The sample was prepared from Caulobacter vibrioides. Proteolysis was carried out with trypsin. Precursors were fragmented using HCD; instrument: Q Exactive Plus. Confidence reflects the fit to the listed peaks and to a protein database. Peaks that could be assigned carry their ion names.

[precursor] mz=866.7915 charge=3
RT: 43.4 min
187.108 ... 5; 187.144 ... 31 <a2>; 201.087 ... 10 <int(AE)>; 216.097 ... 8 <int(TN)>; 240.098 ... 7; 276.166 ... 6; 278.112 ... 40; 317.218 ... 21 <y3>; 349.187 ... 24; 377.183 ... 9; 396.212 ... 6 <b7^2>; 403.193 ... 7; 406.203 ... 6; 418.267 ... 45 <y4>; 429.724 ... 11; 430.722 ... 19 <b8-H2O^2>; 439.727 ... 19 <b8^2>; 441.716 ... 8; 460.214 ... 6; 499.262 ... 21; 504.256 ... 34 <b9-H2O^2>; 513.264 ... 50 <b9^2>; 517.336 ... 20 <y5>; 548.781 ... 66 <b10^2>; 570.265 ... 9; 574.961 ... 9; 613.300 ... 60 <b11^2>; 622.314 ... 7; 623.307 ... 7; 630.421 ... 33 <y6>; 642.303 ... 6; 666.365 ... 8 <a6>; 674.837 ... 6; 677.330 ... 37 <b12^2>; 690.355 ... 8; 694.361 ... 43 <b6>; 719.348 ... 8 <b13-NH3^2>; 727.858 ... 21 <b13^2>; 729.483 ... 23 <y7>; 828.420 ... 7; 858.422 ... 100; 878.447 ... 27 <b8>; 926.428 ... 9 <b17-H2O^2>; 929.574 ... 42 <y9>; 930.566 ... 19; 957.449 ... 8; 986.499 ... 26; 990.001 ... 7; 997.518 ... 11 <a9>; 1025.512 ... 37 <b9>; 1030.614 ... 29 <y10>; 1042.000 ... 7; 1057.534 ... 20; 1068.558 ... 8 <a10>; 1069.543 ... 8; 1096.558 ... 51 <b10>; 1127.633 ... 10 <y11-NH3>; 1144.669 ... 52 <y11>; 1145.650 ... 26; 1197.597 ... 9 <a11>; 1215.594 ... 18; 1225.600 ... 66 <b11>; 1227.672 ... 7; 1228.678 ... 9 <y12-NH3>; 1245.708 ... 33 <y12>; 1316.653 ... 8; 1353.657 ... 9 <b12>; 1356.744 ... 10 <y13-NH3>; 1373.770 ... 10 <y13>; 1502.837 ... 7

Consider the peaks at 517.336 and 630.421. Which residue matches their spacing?
For a gap of 113.085, the match is leucine or isoleucine (L/I), with residue mass 113.084.

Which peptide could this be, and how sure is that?
1. TIHRDAPSFAEQTNTAEVLVTGIK: 99%

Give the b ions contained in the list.
b6, b7, b8, b9, b10, b11, b12 and b13.

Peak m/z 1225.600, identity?
m/z 1225.600 is assigned as b11, that is, the first 11 residues (TIHRDAPSFAE), charge 1+.